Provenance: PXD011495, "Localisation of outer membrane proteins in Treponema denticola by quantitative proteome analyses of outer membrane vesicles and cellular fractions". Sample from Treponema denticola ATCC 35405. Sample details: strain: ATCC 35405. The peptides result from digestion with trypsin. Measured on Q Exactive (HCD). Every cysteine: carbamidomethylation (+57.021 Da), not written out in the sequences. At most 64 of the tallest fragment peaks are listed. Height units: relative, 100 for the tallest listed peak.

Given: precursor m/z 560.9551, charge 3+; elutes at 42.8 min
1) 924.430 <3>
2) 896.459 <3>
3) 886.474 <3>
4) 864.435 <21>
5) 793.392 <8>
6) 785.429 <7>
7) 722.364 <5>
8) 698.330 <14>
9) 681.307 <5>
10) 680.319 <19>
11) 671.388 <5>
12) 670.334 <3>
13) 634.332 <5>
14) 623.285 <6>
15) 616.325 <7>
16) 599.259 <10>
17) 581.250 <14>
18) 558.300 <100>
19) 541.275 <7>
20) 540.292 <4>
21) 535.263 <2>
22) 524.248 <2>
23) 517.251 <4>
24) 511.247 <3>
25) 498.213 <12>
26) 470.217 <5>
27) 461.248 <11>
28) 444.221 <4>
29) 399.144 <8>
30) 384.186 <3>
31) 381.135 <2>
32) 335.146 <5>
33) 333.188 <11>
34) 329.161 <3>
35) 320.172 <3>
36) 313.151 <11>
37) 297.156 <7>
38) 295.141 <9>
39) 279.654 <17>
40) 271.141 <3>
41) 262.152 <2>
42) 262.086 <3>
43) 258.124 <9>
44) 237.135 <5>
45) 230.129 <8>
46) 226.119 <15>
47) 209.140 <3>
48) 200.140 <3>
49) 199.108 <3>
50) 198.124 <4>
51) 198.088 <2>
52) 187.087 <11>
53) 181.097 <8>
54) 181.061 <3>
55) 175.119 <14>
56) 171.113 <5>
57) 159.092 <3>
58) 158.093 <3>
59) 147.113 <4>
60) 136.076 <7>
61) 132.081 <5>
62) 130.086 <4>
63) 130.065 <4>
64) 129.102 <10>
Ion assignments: 175.119 = y1, 262.152 = y2, 333.188 = y3, 461.248 = y4, 558.300 = y5, 279.654 = y5 2+, 671.388 = y6, 785.429 = y7, 886.474 = y8, 262.086 = b2, 399.144 = b3, 498.213 = b4, 599.259 = b5, 698.330 = b6, 158.093 = y1-NH3, 444.221 = y4-NH3, 540.292 = y5-H2O, 541.275 = y5-NH3, 271.141 = y5-NH3 2+, 198.088 = b2-CH4SO, 335.146 = b3-CH4SO, 381.135 = b3-H2O, 535.263 = b5-CH4SO, 581.250 = b5-H2O, 634.332 = b6-CH4SO, 680.319 = b6-H2O, 681.307 = b6-NH3, 470.217 = a4, 670.334 = a6, 171.113 = int(PT-CO), 181.097 = int(PT-H2O), 198.124 = int(PQ-CO), 199.108 = int(PT), 209.140 = int(HV-CO), 226.119 = int(PQ), 237.135 = int(HV), 295.141 = int(PTN-H2O), 297.156 = int(PQA), 313.151 = int(PTN), 384.186 = int(PQAS)
ID: NM(+15.99)HVTVPTNIPQASR (0.99)
Elemental formula: C70H117N23O23S; Calculated mass: 1679.8413 Da; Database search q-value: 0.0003; Source protein: Flagellar filament outer layer protein FlaA, putative (TDE_1408, Q73MU9); Organism: Treponema denticola; Order taken from the database: N1-M2